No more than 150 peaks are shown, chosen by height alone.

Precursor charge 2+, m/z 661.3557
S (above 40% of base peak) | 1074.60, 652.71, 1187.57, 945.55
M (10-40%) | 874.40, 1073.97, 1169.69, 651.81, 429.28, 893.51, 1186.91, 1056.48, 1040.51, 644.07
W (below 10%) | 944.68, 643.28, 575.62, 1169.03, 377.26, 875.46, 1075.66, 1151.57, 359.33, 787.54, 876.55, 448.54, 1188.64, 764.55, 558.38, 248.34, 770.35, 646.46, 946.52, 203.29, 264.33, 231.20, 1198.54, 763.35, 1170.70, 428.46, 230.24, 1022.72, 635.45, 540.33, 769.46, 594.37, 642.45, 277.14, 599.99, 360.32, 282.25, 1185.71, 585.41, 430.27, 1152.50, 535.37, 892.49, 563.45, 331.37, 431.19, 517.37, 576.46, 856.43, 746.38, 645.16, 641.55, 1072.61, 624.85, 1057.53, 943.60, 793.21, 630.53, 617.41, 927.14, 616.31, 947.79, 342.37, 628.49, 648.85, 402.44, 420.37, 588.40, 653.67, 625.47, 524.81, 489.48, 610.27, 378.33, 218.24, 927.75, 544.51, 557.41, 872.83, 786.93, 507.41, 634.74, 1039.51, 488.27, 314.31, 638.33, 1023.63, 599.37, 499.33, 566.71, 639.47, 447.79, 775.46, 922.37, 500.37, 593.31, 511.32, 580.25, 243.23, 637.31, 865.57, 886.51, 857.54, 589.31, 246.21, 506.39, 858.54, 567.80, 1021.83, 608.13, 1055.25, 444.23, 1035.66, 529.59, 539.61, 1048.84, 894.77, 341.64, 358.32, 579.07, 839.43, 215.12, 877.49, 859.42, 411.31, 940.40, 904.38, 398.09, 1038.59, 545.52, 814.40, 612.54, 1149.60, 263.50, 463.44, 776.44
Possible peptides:
1. K[Label:13C(6)]IEASQTEFEK[Label:13C(6)] - 99%
Modified residues: a heavy SILAC label on K1 and a heavy SILAC label on K11; Elemental formula: C45[13C]12H92N14O21; Calculated mass: 1320.6964 Da; Error: +0.3 ppm; Explained intensity: 65%; Protein match: Protein transport protein Sec31A (Sec31a, Q3UPL0); Taxon: Mus musculus; Measured neutral mass: 1320.697 Da; Stretches of unproven order: Q6-T7
Peaks accounted for: 230.24 (b2-H2O); 231.20 (b2-NH3); 248.34 (b2); 282.25 (y2); 359.33 (b3-H2O); 377.26 (b3); 378.33 (b3 isotope); 429.28 (y3); 517.37 (b5-H2O); 535.37 (b5); 540.33 (y4-H2O); 558.38 (y4); 635.45 (a6); 646.46 (b6-NH3); 652.71 (precursor-H2O++); 746.38 (b7-H2O); 764.55 (b7); 769.46 (y6-H2O); 770.35 (y6-NH3); 787.54 (y6); 856.43 (y7-H2O); 857.54 (y7-H2O isotope); 874.40 (y7); 893.51 (b8); 945.55 (y8); 946.52 (y8 isotope); 1040.51 (b9); 1056.48 (y9-H2O); 1057.53 (y9-H2O isotope); 1074.60 (y9); 1075.66 (y9 isotope); 1151.57 (b10-H2O); 1169.69 (b10); 1187.57 (y10); 1188.64 (y10 isotope)

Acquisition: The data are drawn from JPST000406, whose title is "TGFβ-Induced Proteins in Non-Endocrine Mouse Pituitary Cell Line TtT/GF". Sample species: Mus musculus. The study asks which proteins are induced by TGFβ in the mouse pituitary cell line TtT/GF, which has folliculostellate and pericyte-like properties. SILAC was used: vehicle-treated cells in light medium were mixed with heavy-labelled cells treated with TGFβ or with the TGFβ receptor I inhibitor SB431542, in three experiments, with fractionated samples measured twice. The sample: strain: TtT/GF; material: cultured cells; silac mix: vehicle (light) and SB431542 TGFβ receptor I inhibitor (heavy); fraction: fraction 5. Proteolytic enzyme: trypsin. Tandem mass spectra were obtained on LTQ Orbitrap. The fragment scans are low resolution (about ±0.5 m/z).